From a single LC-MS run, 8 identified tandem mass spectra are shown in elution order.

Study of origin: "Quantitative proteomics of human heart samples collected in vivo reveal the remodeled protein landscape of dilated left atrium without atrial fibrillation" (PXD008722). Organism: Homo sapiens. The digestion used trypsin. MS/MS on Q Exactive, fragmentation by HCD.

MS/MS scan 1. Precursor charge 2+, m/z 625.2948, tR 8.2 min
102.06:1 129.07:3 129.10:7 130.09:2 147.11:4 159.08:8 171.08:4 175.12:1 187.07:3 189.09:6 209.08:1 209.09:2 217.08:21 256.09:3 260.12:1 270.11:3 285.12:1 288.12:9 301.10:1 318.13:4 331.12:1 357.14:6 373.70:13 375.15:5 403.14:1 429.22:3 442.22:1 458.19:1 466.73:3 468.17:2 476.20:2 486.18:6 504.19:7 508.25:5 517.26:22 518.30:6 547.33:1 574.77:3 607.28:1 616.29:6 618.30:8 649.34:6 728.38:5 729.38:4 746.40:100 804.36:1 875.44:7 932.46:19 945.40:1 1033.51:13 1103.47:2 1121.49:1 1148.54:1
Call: TDTGEPMGRGTK - secure, 99%
Modifications: none
Formula: C49H84N16O20S
Intensity explained: 90%
Interpreted peaks:
ion	m/z
immonium E	102.06
y1-H2O	129.10
y1-NH3	130.09
y1	147.11
internal-TG	159.08
internal-GE	187.07
a2	189.09
b2	217.08
internal-TGE-H2O	270.11
internal-TGE	288.12
b3	318.13
b4-H2O	357.14
y7++	373.70
b4	375.15
internal-DTGE	403.14
y8-H2O++	429.22
internal-PMGR	442.22
y9++	466.73
a5	476.20
b5-H2O	486.18
b5	504.19
y10-H2O++	508.25
y10++	517.26
y5	518.30
y11++	574.77
precursor-H2O++	616.29
y6	649.34
y7-H2O	728.38
y7-NH3	729.38
y7	746.40
y8	875.44
y9	932.46
b9	945.40
y10	1033.51
b11	1103.47
y11	1148.54

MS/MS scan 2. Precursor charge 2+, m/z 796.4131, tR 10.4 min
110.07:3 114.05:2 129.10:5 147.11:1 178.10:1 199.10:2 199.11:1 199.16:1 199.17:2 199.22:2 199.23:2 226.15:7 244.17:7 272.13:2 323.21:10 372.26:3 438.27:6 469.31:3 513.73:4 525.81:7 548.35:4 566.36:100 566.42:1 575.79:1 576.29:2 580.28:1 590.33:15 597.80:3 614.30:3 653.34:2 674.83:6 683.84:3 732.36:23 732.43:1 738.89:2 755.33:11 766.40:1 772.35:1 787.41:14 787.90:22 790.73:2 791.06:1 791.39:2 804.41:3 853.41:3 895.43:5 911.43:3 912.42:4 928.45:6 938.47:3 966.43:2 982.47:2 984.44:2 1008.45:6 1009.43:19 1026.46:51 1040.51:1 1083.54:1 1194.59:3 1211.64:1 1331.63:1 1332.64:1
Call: [Acetyl]-SAPDEGRRDPPKPK - secure, 99%
Modifications: acetylation on the N-terminus
Formula: C67H110N22O23
Intensity explained: 72%
Interpreted peaks:
ion	m/z
y1-H2O	129.10
y1	147.11
y2-H2O	226.15
y2	244.17
internal-RD	272.13
internal-PPK	323.21
y3	372.26
y4	469.31
b9++	513.73
y9++	525.81
y5	566.36
y10++	590.33
b12++	674.83
b7	755.33
precursor-H2O++	787.41
precursor-NH3++	787.90
b8	911.43
b9-H2O	1008.45
b9-NH3	1009.43
b9	1026.46
b12-NH3	1331.63
b12-NH3 isotope	1332.64

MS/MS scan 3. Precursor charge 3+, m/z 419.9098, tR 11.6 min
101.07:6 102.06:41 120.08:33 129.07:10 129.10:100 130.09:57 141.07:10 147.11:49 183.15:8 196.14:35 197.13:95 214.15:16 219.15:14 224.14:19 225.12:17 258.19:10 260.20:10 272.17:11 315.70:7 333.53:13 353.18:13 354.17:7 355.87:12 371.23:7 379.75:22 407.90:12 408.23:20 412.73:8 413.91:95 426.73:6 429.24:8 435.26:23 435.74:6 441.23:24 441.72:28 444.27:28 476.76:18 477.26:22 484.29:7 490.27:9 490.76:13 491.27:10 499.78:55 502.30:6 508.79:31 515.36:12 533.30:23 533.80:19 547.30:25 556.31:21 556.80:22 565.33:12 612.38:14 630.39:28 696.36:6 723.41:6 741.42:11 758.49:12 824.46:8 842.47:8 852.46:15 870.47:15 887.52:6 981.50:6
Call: QLEEKDRVLK - secure, 99%
Modifications: none
Formula: C54H96N16O18
Intensity explained: 62%
Interpreted peaks:
ion	m/z
a1	101.07
immonium E	102.06
y1-H2O	129.10
y1-NH3	130.09
y1	147.11
a2	214.15
b2-H2O	224.14
b2-NH3	225.12
y4++	258.19
y2	260.20
y5++	315.70
b3-H2O	353.18
b3-NH3	354.17
y6-NH3++	371.23
y6++	379.75
precursor-H2O+++	413.91
y7-H2O++	435.26
b7-H2O++	441.23
b7-NH3++	441.72
y7++	444.27
internal-DRVL	484.29
b8-H2O++	490.76
y8-H2O++	499.78
y8++	508.79
y4	515.36
b9-H2O++	547.30
b9++	556.31
y9++	565.33
y5-H2O	612.38
y5	630.39
y6	758.49
y7	887.52
b8-NH3	981.50

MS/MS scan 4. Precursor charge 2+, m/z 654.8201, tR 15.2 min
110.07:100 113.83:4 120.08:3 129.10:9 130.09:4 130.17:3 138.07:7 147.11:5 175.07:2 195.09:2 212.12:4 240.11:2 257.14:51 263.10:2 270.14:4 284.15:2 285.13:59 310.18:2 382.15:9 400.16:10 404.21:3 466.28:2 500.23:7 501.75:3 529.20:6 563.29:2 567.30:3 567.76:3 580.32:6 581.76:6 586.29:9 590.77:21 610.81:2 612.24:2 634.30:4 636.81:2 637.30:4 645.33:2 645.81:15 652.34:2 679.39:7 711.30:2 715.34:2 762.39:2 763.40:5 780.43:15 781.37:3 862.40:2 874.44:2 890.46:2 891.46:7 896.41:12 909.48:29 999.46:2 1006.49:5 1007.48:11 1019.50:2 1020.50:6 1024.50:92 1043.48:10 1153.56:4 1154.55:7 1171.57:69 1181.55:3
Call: HFDETVNRYK - secure, 99%
Modifications: none
Formula: C58H85N17O18
Intensity explained: 82%
Interpreted peaks:
ion	m/z
immonium H	110.07
immonium F	120.08
y1-H2O	129.10
y1-NH3	130.09
y1	147.11
a2	257.14
internal-FD	263.10
b2	285.13
y2	310.18
b3-H2O	382.15
b3	400.16
y3	466.28
b8++	500.23
b4	529.20
y4-NH3	563.29
y4	580.32
b9++	581.76
y9++	586.29
b5-H2O	612.24
precursor-H2O++	645.81
y5	679.39
b6-H2O	711.30
y6-NH3	763.40
y6	780.43
y7-H2O	891.46
y7	909.48
b8	999.46
y8-H2O	1006.49
y8-NH3	1007.48
y8	1024.50
y9-H2O	1153.56
y9-NH3	1154.55
y9	1171.57

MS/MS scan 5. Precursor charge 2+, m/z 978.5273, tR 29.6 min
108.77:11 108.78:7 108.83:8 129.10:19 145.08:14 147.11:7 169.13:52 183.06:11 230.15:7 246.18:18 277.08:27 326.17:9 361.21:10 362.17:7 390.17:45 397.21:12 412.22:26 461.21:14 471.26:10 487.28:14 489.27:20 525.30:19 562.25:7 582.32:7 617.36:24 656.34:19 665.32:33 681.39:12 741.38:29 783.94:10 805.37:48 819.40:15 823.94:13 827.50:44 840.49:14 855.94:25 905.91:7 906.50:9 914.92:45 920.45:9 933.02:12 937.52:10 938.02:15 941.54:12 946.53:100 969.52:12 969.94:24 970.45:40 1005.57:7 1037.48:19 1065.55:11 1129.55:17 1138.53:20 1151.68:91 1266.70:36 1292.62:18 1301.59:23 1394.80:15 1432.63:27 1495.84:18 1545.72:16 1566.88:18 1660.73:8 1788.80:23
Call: M[Oxidation]EIATKDPLNPIKQDVK - secure, 99%
Modifications: oxidation on M1
Formula: C85H146N22O28S
Intensity explained: 57%
Interpreted peaks:
ion	m/z
y1-H2O	129.10
y1	147.11
internal-TK	230.15
y2	246.18
b2	277.08
b3-CH4SO	326.17
y3	361.21
a3	362.17
b3	390.17
b4-CH4SO	397.21
b4	461.21
y4-H2O	471.26
y4	489.27
b5	562.25
internal-PIKQD	582.32
y5	617.36
internal-PIKQDV	681.39
b7-CH4SO	741.38
y14++	783.94
b7	805.37
y7	827.50
y15++	840.49
b15++	855.94
y8	941.54
precursor-CH4SO++	946.53
precursor-H2O++	969.52
b10-CH4SO	1065.55
b10	1129.55
y10	1151.68
y11	1266.70
y12	1394.80
y13	1495.84
y14	1566.88

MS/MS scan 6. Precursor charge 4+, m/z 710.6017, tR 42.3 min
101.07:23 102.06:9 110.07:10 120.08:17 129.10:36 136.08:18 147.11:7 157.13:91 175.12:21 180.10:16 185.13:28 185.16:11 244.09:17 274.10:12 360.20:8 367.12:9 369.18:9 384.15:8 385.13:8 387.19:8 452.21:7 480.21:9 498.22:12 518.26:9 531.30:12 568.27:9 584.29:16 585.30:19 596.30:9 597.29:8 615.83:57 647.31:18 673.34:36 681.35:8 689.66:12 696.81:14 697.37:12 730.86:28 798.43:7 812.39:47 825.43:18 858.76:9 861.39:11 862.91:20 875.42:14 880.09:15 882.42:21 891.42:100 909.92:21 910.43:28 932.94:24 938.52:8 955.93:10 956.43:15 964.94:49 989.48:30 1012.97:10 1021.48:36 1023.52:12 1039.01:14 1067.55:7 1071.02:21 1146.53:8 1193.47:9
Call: AIQDGTIVLM[Oxidation]GTYDDGATKLNDEARR - probable, 90%
Modifications: oxidation on M10
Formula: C118H195N35O44S
Intensity explained: 65%
Interpreted peaks:
ion	m/z
immonium Q	101.07
immonium E	102.06
immonium Y	136.08
a2	157.13
y1	175.12
b2	185.13
internal-QD	244.09
internal-DGT	274.10
internal-VLM[Oxidation]	360.20
internal-DGTI	387.19
y4	531.30
b6-H2O	568.27
y11++	615.83
y12++	673.34
b7-H2O	681.35
y13++	730.86
b8	798.43
y14++	812.39
y15++	862.91
y16-H2O++	882.42
y16++	891.42
y17-CH4SO++	932.94
y17-H2O++	955.93
y17-NH3++	956.43
y17++	964.94
y18-CH4SO++	989.48
y18-NH3++	1012.97
y18++	1021.48
y19-CH4SO++	1039.01
y19++	1071.02
b22-NH3++	1146.53

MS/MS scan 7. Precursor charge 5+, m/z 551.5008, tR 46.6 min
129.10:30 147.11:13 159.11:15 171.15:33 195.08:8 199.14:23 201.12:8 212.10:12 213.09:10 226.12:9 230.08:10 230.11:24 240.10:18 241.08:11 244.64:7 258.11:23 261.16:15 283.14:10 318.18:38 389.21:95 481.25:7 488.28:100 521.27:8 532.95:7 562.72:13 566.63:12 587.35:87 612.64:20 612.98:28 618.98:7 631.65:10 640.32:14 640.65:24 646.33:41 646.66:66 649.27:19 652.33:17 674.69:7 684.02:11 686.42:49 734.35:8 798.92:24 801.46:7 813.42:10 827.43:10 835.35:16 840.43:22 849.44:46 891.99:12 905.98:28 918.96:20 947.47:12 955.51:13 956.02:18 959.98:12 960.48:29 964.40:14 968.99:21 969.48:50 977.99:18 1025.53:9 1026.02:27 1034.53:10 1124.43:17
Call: QEPPKIHLDC[Carbamidomethyl]PGRIPDTIVVVAGNK - probable, 90%
Modifications: carbamidomethylation on C10
Formula: C121H201N35O36S
Intensity explained: 56%
Interpreted peaks:
ion	m/z
y1-H2O	129.10
y1	147.11
internal-VV-CO	171.15
internal-VV	199.14
internal-PD	213.09
a2	230.11
b2-H2O	240.10
b2-NH3	241.08
y5++	244.64
b2	258.11
y2	261.16
y3	318.18
y4	389.21
y5	488.28
b9-NH3++	521.27
y6	587.35
b17+++	652.33
y7	686.42
b7-NH3	813.42
y17++	905.98
b16-NH3++	918.96
b17-H2O++	968.99
b17-NH3++	969.48
b17++	977.99
b18-H2O++	1025.53
b18-NH3++	1026.02
b18++	1034.53

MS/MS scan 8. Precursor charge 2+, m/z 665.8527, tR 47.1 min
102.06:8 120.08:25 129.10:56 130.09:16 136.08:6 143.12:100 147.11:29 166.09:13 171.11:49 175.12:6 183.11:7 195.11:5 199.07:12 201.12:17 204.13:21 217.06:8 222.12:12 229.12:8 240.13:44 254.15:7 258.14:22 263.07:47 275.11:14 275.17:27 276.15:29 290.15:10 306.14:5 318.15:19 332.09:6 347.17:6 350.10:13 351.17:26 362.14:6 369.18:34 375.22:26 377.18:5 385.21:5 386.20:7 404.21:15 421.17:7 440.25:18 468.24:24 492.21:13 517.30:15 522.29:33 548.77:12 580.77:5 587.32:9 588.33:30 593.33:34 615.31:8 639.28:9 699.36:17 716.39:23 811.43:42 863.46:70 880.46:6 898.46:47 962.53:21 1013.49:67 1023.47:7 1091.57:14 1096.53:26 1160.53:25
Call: [Gln->pyro-Glu]-QKEVFQALEAGK - secure, 99%
Modifications: cyclisation to pyroglutamate on the N-terminus
Formula: C60H95N15O19
Intensity explained: 44%
Interpreted peaks:
ion	m/z
immonium E	102.06
immonium F	120.08
y1-H2O	129.10
y1-NH3	130.09
y1	147.11
y2	204.13
b2-H2O	222.12
b2	240.13
y3-NH3	258.14
y3	275.17
internal-FQA	347.17
b3-H2O	351.17
b3	369.18
internal-ALEA	385.21
y4-H2O	386.20
y4	404.21
a4	440.25
b4	468.24
y5	517.30
a5	587.32
y6	588.33
b5	615.31
y7-NH3	699.36
y7	716.39
y8	863.46
y9	962.53
y10	1091.57